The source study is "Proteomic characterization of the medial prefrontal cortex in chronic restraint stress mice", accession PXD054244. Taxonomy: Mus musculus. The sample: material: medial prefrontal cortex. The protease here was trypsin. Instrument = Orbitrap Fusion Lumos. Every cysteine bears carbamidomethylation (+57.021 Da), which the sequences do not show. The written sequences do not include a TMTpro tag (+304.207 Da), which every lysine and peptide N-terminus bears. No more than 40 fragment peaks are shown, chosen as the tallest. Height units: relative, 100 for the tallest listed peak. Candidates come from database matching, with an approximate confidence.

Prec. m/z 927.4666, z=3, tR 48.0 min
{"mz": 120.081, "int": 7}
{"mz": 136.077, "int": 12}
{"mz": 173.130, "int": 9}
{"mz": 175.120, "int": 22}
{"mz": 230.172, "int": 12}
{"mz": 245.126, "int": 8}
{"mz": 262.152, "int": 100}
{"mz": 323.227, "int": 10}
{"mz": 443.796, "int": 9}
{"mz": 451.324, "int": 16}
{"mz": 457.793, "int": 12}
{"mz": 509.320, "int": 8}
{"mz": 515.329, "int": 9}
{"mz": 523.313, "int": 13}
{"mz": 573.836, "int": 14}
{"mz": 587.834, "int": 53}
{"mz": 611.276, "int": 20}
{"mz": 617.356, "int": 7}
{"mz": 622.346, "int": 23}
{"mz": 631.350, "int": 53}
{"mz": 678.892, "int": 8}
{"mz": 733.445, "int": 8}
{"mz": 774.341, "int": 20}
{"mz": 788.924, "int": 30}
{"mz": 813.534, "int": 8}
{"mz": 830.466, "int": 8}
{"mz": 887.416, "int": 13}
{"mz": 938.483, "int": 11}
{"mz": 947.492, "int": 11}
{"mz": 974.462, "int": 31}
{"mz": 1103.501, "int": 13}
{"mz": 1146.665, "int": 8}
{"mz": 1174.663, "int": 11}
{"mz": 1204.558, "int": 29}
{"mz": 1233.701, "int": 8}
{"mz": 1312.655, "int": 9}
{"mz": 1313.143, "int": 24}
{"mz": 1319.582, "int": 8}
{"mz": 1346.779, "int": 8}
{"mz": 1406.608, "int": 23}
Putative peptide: RAPLATMESLSDTESLYSFDSR
Match confidence: almost certain, 99%
Lower-ranked matches: nothing close
Mods: only the fixed ones
Elemental formula: C113[13C]7H191N29[15N]2O42S
Mass error: +4.3 ppm
Bonds covered: 15 of 21
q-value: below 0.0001
Protein: Diacylglycerol lipase-alpha (Dagla, Q6WQJ1)
Protein positions: 776-797
Taxon: Mus musculus
Observed mass: 2779.378 Da
Stretches of unproven order: R1-A5, S18-D20
Peak identities:
m/z 175.120: y1+ +R
m/z 262.152: y2+ +S
m/z 611.276: y5+ +SFD
m/z 774.341: y6+ +Y
m/z 974.462: y8+ +SL
m/z 1103.501: y9+ +E
m/z 1204.558: y10+ +T
m/z 1319.582: y11+ +D
m/z 1406.608: y12+ +S
m/z 813.534: b5+
m/z 457.793: b6++ +T
m/z 523.313: b7++ +M
m/z 1174.663: b8+ +E
m/z 587.834: b8++
m/z 631.350: b9++ +S
m/z 788.924: b12++ +LSD
m/z 947.492: b15++ +TES
m/z 245.126: y2-NH3+
m/z 515.329: b2-NH3+
m/z 622.346: b9-H2O++
m/z 678.892: b10-H2O++
m/z 938.483: b15-H2O++
m/z 1146.665: a8+
m/z 120.081: imm F
m/z 136.077: imm Y